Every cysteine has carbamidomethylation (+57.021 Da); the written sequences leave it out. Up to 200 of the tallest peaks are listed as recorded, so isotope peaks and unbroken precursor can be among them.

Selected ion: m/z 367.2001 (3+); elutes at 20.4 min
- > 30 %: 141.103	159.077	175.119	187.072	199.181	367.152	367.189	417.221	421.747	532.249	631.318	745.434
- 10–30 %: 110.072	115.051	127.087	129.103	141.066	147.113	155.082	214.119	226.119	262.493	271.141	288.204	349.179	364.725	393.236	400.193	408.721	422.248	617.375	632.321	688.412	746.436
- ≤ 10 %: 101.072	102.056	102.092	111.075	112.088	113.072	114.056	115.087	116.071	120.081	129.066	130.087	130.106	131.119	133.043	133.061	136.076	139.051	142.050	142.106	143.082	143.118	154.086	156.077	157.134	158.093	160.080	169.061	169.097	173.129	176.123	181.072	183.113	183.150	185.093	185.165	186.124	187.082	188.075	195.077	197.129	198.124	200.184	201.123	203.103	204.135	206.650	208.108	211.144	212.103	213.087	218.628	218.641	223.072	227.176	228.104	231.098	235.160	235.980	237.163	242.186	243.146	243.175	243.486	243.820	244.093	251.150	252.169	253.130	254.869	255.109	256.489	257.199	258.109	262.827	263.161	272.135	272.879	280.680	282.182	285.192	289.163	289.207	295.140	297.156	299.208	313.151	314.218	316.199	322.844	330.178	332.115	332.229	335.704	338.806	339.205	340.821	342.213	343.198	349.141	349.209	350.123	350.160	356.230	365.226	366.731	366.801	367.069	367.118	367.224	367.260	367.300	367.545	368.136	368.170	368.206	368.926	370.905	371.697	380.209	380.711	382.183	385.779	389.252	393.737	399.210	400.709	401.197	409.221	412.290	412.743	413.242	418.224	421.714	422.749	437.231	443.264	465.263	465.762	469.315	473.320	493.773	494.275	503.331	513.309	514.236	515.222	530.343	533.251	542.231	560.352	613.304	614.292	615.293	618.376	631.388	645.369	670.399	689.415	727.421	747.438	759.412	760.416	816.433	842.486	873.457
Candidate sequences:
  DAAPGASK(gg)LR (confidence 99%)
Formula: C45H78N16O16; Monoisotopic mass: 1098.5782 Da; Error: +0.3 ppm; Bonds covered: 8 of 9; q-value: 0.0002; Protein: Cyclic GMP-AMP synthase (CGAS, Q8N884); Residues: 157-166; Organism: Homo sapiens; Neutral mass: 1098.578 Da; Order not fixed by the main ion series: D1-A2
Assignments: 175.12 [y1+], 288.20 [y2+], 530.34 [y3+], 617.38 [y4+], 688.41 [y5+], 745.43 [y6+], 842.49 [y7+], 421.75 [y7++], 187.07 [b2+], 258.11 [b3+], 158.09 [y1-NH3+], 670.40 [y5-H2O+], 335.70 [y5-H2O++], 727.42 [y6-H2O+], 412.74 [y7-H2O++], 169.06 [b2-H2O+], 159.08 [a2+], 226.12 [internal-APG], 297.16 [internal-AAPG], 313.15 [internal-PGAS], 443.26 [internal-SK(gg)L], 112.09 [immonium R-NH3], 160.08 [a2+ isotope], 176.12 [y1+ isotope], 188.08 [b2+ isotope], 289.21 [y2+ isotope], 413.24 [y7-H2O++ isotope], 422.25 [y7++ isotope], 422.75 [y7++ 2nd isotope], 618.38 [y4+ isotope], 689.42 [y5+ isotope], 746.44 [y6+ isotope], 747.44 [y6+ 2nd isotope]

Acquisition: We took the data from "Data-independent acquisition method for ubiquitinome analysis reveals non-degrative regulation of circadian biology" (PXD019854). The sample was prepared from Homo sapiens. Sample details: strain: U2OS; material: cells; treatment: MG132 (proteasome inhibitor); dose: 10 µM; time: 4 h; medium: DMEM with 10% fetal bovine serum; extract: diGly (K-ε-GG) antibody enrichment; fraction: pool P1. Digestion was done with trypsin. Spectra from Q Exactive, fragmentation method HCD.